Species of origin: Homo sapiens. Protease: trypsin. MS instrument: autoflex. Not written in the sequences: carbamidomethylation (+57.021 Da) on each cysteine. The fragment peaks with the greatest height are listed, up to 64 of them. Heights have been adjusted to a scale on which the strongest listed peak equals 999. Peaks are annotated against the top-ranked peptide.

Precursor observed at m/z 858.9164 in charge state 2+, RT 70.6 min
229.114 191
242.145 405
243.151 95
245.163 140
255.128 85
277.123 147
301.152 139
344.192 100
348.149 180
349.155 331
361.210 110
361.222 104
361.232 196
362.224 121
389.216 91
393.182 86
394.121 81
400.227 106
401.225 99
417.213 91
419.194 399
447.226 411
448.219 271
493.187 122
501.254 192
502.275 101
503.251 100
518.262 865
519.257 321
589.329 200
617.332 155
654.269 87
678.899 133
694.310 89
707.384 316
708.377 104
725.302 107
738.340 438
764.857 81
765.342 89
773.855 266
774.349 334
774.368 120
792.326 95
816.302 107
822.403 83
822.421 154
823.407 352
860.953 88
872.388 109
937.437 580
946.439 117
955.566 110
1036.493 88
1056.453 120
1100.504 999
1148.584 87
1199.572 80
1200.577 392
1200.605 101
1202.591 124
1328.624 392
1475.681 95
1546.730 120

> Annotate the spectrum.
- 707.384: y5
- 822.421: y6 +D
- 937.437: y7 +D
- 1100.504: y8 +Y
- 1199.572: y9 +V
- 1328.624: y10 +E
- 1475.681: y11 +F
- 738.340: y11++
- 1546.730: y12 +A
- 773.855: y12++
- 823.407: y13++ +V
- 389.216: b4
- 518.262: b5 +E
- 617.332: b6 +V
- 764.857: y12-H2O++
- 765.342: y12-NH3++
- 361.222: a4
- 447.226: int(VAFE)

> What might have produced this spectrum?
AVAFEVYDDFLHYK (99%)

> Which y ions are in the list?
y5, y6, y7, y8, y9, y10, y11, y12 and y13.

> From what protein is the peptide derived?
Dipeptidyl peptidase 1 (CTSC, P53634), residues 371 to 384.

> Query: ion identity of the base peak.
Peak at m/z 1100.504, assigned y8: the last 8 residues (YDDFLHYK), charge 1+.